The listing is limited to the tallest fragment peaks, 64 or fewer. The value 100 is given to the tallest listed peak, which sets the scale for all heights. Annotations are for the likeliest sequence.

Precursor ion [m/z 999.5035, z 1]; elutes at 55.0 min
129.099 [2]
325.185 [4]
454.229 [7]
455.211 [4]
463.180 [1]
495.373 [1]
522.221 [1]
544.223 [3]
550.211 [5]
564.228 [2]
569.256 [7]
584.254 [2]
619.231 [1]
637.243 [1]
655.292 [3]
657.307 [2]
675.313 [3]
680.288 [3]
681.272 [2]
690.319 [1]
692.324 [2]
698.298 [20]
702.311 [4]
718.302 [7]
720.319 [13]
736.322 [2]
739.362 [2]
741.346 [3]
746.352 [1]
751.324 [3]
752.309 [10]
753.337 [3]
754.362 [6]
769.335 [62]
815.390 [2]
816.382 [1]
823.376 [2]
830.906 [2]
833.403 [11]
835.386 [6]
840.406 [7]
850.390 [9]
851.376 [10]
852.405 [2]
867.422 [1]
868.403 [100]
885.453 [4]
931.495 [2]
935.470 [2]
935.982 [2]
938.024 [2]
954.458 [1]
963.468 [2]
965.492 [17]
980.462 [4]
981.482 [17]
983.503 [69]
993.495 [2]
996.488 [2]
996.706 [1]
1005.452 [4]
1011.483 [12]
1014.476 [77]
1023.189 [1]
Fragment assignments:
y6 675.313
y8 +PI 885.453
b3 +NPI 325.185
b4 +E 454.229
b5 +D 569.256
b6 +E 698.298
b7 +A 769.335
b8 +V 868.403
y6-H2O 657.307
b6-H2O 680.288
b6-NH3 681.272
b7-H2O 751.324
b7-NH3 752.309
b8-H2O 850.390
b8-NH3 851.376
a8 840.406
precursor-H2O 981.482
int(PIED) 455.211
int(PIEDE) 584.254
int(PIEDEA) 655.292
Putative peptide: NPIEDEAVI [firm]
Mods: none
Chemical formula: C43H70N10O17
Mass error: +4.2 ppm
Share of listed intensity explained: 49%
Backbone bonds with an ion: 7 of 8
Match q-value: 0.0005
Neutral mass: 998.496 Da
Order taken from the database: P2-I3

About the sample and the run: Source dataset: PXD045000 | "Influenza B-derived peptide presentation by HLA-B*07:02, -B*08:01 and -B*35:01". The material is from Homo sapiens. No protease step here; the peptides were measured undigested. Acquired on Q Exactive.